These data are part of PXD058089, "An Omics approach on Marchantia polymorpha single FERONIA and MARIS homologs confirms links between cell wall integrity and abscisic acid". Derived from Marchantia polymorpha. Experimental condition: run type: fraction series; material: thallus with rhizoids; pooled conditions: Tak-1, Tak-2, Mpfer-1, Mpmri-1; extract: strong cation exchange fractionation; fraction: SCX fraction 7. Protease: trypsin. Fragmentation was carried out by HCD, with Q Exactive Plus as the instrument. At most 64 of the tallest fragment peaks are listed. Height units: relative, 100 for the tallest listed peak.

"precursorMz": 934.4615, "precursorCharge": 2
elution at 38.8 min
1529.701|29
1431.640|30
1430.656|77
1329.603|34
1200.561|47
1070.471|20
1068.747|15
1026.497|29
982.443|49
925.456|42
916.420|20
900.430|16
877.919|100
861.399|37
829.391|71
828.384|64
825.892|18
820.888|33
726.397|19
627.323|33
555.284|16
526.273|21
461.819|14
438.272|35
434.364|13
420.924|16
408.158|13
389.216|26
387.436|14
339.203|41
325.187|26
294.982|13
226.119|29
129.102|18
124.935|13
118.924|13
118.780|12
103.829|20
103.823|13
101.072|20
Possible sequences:
  LPQVTESSGNEVTHGNAK (secure, 99%)
Molecular formula: C77H126N24O30; Precursor mass error: +0.7 ppm; Bond coverage: 13 of 17; Source protein: Histidine--tRNA ligase, cytoplasmic (AXG93_3415s1320, A0A176WGV7); Taxon: Marchantia polymorpha; Observed mass: 1866.908 Da; Order not shown by the fragments: G9-E11, G15-N16
Marked peaks: 877.92 [y17²⁺], 1430.66 [y14], 829.39 [y16²⁺], 1200.56 [y12], 925.46 [precursor-H2O²⁺], 339.20 [b3], 861.40 [b17²⁺], 438.27 [b4], 1329.60 [y13], 820.89 [y16-NH3²⁺], 627.32 [y6], 1026.50 [y10], 226.12 [internal-PQ], 325.19 [internal-PQV], 389.22 [y4], 526.27 [y5], 101.07 [imm. Q], 726.40 [y7], 129.10 [y1-H2O], 825.89 [b16²⁺]